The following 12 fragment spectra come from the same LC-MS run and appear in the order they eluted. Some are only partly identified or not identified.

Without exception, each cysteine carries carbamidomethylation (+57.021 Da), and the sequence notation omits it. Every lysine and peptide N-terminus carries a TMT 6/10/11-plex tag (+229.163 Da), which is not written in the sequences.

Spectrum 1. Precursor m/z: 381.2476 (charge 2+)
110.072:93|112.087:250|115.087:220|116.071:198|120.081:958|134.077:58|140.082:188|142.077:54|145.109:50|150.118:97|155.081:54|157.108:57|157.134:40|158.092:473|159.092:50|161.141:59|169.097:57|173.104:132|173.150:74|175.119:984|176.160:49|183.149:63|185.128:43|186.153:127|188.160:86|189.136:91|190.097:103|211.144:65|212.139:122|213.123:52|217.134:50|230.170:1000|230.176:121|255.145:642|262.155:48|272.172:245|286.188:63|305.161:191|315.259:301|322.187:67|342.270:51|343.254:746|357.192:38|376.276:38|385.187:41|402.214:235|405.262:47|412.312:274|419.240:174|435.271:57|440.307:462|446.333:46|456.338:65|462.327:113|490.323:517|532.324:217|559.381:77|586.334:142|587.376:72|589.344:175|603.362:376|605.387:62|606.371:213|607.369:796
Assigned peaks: no assignments
Candidates: no confident match
Neutral mass: 760.481 Da

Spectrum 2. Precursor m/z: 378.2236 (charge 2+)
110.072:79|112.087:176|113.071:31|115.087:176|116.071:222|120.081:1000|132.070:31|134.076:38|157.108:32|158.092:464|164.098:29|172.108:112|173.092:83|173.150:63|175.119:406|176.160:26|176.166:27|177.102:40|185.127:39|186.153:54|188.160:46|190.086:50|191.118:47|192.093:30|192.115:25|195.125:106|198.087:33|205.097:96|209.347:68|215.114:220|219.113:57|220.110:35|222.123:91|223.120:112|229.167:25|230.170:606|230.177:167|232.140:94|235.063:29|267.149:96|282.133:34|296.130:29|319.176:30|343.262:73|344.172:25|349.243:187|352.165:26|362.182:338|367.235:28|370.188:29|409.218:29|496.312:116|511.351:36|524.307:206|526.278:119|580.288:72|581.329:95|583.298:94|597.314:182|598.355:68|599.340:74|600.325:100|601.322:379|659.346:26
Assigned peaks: no assignments
Candidates: unidentified
Neutral mass: 754.433 Da

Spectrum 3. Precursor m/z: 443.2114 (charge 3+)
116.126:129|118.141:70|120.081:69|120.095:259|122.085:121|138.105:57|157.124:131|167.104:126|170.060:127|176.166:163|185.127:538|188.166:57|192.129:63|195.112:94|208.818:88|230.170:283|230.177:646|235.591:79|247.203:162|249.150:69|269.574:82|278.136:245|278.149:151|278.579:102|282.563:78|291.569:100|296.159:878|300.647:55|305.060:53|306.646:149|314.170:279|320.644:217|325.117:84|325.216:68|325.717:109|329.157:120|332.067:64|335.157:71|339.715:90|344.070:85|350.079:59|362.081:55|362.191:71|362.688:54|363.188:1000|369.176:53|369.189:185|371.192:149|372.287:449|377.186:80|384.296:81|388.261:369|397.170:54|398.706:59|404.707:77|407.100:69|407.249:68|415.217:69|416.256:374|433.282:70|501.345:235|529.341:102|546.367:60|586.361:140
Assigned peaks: no assignments
Candidates: not identified
Neutral mass: 1326.612 Da

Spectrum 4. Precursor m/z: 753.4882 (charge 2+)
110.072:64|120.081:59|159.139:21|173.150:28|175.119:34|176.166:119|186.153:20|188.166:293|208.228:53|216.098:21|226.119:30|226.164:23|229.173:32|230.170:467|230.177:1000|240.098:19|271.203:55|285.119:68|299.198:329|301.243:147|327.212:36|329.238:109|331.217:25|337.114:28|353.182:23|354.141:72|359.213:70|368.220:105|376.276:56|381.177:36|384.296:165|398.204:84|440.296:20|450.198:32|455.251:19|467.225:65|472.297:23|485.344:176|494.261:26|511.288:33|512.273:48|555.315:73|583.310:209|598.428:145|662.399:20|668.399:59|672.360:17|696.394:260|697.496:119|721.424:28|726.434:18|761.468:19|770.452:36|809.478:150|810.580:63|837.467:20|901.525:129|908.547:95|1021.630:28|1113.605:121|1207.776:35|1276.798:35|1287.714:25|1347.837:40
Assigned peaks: no assignments
Candidates: no peptide assigned
Neutral mass: 1504.962 Da

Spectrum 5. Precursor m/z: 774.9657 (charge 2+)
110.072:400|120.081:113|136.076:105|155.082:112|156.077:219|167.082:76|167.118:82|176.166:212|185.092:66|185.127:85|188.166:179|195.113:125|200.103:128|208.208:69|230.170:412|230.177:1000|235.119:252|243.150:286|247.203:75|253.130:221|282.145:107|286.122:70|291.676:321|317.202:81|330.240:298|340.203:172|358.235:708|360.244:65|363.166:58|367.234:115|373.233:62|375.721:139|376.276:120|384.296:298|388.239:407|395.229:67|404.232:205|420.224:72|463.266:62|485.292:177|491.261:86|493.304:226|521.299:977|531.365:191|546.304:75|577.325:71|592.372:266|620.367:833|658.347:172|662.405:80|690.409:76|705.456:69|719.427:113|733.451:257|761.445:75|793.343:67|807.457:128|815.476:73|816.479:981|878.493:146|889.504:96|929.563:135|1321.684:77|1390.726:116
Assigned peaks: no assignments
Candidates: none found
Neutral mass: 1547.917 Da

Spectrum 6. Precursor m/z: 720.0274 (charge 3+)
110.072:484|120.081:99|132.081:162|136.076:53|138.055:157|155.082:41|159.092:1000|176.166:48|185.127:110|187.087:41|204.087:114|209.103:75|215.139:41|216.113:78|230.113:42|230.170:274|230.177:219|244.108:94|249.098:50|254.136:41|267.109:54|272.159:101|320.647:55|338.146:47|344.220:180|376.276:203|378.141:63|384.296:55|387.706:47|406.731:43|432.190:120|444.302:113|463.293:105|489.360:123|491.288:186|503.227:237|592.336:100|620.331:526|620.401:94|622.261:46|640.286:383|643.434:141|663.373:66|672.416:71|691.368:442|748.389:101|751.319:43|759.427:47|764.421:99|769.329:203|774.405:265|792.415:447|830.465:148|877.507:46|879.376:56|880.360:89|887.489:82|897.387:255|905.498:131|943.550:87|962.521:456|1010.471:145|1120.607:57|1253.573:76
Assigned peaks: no assignments
Candidates: none found
Neutral mass: 2157.060 Da

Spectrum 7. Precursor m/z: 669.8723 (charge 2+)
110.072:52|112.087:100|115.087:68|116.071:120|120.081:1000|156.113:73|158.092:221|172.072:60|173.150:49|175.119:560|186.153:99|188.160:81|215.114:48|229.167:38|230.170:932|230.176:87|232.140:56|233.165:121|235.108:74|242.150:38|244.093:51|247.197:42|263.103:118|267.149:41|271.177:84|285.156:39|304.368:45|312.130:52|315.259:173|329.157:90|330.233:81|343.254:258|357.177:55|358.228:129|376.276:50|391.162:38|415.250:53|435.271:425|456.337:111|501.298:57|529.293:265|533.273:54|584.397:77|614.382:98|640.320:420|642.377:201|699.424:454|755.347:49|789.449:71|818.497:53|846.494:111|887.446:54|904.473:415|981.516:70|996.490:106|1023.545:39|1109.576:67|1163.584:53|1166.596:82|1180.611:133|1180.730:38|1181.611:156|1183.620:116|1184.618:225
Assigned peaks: 175.119 is y1, 435.271 is y3, 981.516 is y8, 358.228 is b1, 415.250 is b2, 529.293 is b3, 642.377 is b4, 789.449 is b5, 904.473 is b6, 158.092 is y1-NH3, 271.177 is y2-NH3, 533.273 is y4-NH3, 887.446 is b6-NH3, 330.233 is a1, 501.298 is a3, 614.382 is a4, 172.072 is GN internal, 235.108 is FD-CO internal, 263.103 is FD internal, 285.156 is GNL internal, 112.087 is R-NH3 immonium, 120.081 is F immonium, 230.170 is tag ion
Candidates:
  QGNLFDFLR (confidence 90%)
PTMs: only the fixed ones; Cleavages seen: 7 of 8; Protein match: 5'-nucleotidase domain-containing protein 2 (NT5DC2, Q9H857); Neutral mass: 1337.730 Da
Probable co-eluting peptide: LLQDFFNGR, 2+, precursor 669.87. Ions: 232.140 is y2, 456.337 is b2, 584.397 is b3, 640.320 is y5, 699.424 is b4, 755.347 is y6, 846.494 is b5, 996.490 is y8

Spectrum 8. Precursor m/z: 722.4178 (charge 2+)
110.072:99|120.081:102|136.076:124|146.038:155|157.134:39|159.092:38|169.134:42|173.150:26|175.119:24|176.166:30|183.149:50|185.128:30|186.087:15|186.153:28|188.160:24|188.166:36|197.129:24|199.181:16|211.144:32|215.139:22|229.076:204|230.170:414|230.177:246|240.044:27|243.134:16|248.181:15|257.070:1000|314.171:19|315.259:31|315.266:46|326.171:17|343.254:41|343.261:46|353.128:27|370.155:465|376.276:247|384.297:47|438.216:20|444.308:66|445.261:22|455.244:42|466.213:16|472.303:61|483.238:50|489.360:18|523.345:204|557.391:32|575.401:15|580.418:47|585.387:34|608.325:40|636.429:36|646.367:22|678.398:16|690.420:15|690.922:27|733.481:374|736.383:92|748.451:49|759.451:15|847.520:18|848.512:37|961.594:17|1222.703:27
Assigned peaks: no assignments
Candidates: no peptide assigned
Neutral mass: 1442.821 Da

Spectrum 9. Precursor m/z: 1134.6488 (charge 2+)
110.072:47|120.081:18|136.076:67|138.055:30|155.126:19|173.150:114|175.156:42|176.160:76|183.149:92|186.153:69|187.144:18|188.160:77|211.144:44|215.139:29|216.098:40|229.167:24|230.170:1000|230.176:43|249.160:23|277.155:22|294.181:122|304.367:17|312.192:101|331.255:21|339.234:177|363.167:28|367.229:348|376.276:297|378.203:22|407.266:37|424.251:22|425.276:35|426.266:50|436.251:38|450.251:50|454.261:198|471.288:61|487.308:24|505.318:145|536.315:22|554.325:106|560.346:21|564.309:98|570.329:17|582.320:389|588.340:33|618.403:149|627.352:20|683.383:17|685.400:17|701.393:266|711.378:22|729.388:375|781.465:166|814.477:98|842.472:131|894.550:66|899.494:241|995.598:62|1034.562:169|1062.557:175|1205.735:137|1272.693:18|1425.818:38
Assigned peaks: no assignments
Candidates: unidentified
Neutral mass: 2267.283 Da
Several fragments fit a peptide of similar m/z: HSQFIGYPITLYLEK, 2+, precursor 1134.15. Ions: 376.276 is y1, 454.261 is b2, 505.318 is y2, 582.320 is b3, 618.403 is y3, 729.388 is b4, 781.465 is y4, 842.472 is b5, 894.550 is y5, 899.494 is b6, 995.598 is y6, 1062.557 is b7, 1205.735 is y8, 1272.693 is b9, 1425.818 is y10

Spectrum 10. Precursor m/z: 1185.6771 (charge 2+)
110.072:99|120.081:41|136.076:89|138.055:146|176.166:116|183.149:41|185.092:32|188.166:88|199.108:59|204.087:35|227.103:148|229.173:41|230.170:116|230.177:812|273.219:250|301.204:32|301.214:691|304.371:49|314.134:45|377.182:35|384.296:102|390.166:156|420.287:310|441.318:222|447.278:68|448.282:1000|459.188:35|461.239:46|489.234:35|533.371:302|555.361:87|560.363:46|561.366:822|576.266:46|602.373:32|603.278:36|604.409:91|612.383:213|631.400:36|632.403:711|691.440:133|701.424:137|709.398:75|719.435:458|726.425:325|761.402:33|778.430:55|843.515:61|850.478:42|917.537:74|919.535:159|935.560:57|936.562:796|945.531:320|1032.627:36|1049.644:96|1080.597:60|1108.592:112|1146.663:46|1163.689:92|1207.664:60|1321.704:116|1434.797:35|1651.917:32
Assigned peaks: no assignments
Candidates: no confident match
Neutral mass: 2369.340 Da

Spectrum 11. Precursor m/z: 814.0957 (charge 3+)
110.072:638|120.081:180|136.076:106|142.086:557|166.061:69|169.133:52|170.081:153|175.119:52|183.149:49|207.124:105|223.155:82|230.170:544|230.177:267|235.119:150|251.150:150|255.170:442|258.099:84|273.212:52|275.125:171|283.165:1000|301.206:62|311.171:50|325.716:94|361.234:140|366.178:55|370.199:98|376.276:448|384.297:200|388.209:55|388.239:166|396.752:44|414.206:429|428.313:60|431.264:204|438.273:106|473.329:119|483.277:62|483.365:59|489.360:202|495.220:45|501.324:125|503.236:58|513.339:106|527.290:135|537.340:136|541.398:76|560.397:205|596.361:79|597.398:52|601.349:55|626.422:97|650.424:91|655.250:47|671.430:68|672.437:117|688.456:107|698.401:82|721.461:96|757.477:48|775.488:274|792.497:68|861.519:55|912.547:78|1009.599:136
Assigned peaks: no assignments
Candidates: unknown
Neutral mass: 2439.265 Da

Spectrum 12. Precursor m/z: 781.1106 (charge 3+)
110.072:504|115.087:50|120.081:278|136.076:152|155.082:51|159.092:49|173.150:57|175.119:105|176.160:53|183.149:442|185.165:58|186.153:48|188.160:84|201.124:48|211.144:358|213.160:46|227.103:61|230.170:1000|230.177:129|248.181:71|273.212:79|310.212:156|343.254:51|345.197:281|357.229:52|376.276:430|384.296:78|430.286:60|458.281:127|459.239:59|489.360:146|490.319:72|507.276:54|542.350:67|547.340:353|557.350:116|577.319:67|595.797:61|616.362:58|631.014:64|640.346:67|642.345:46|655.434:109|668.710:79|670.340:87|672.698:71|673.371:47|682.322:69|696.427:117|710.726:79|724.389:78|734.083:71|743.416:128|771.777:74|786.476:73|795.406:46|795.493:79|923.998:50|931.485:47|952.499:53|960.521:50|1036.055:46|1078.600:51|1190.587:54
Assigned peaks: no assignments
Candidates: none found
Neutral mass: 2340.310 Da

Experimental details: organism=Homo sapiens. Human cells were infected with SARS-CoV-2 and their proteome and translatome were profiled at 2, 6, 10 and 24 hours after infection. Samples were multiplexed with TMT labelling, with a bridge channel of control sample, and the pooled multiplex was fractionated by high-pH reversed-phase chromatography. Conditions of this sample: run type: fraction series; material: cells; fraction: 7. Proteins were cut into peptides with trypsin. Note that the data were acquired on Q Exactive HF with HCD fragmentation.